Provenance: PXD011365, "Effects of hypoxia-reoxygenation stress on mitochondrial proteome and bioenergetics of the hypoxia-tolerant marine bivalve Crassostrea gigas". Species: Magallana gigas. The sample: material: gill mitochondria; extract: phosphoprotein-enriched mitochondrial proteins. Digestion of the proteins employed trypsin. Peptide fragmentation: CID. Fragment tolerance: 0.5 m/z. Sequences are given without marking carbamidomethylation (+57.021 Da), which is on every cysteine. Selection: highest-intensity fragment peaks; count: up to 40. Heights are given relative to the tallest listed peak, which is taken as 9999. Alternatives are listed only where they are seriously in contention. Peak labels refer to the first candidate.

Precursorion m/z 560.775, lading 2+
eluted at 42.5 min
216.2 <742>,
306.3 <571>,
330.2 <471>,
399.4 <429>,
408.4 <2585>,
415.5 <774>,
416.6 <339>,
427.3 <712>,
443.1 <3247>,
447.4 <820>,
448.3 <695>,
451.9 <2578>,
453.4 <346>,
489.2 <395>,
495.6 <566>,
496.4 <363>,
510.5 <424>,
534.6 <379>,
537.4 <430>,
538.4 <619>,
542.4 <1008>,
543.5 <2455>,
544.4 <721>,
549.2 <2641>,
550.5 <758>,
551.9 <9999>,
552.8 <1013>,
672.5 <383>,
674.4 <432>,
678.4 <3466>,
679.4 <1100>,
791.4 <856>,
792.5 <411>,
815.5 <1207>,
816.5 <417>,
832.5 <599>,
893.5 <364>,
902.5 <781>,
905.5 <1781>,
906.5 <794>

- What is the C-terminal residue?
  Arginine, R.

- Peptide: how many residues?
  The peptide has 9 residues.

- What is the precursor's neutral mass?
  First m/z − 1.00728, then × 2: 1119.535 Da.

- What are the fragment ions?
  p-H2O²⁺ at 551.9, y_5 at 678.4, y_4 at 549.2, y_7 at 905.5, b_7-H2O at 815.5, y_5 isotope at 679.4, y_6 at 791.4, y_7 isotope at 906.5, b_2 at 216.2, y_3 at 448.3, b_3 at 330.2, y_8²⁺ at 510.5, y_6 isotope at 792.5, y_7²⁺ at 453.4

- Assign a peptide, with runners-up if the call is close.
  TNNLETCLR [99%]

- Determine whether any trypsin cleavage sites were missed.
  It has none.

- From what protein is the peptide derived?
  Arf-GAP domain-containing protein (A0A8W8KC85), residues 174 to 182 (shared; other genes: 7).

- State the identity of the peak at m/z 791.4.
  The peak at m/z 791.4 is y_6: the last 6 residues (LETCLR), charge 1+.

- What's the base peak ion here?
  Ion p-H2O²⁺ is the peak at m/z 551.9: the whole peptide after loss of water.